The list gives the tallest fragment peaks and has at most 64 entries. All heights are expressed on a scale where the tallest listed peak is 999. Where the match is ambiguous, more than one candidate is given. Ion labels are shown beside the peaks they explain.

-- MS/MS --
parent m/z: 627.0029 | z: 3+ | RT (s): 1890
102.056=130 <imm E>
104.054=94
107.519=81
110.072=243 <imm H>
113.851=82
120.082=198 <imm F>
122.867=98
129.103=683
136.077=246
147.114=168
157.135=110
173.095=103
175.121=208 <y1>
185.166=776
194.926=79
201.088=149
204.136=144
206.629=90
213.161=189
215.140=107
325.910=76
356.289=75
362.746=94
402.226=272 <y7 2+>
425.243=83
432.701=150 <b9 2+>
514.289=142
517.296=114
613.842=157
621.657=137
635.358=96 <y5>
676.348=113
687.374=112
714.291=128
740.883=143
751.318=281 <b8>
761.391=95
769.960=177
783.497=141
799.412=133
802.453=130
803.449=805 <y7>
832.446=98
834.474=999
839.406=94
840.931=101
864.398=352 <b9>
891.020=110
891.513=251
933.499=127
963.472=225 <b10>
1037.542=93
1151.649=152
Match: DAHQAGGNLVIPAFAIER
Est. probability: 0.90
Modified residues: none | Formula: C83H131N25O25 | Monoisotopic mass: 1877.9748 Da | Mass error: +6.4 ppm | Backbone bonds with an ion: 6 of 17 | Precursor neutral mass: 1877.987 Da

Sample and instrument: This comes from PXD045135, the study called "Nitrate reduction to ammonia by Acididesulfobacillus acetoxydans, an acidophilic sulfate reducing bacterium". In terms of species, the sample is from Acididesulfobacillus acetoxydans. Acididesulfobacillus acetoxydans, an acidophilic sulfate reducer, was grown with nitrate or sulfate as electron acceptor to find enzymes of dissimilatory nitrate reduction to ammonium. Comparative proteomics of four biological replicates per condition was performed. The sample: strain: DSM 29876; material: cells; medium: anoxic basal medium with glycerol and yeast extract; time: mid-exponential phase; treatment: nitrate as electron acceptor (20 mM nitrate). The proteins underwent trypsin digestion. Instrument used: Orbitrap Exploris 480. Fragmentation used: HCD.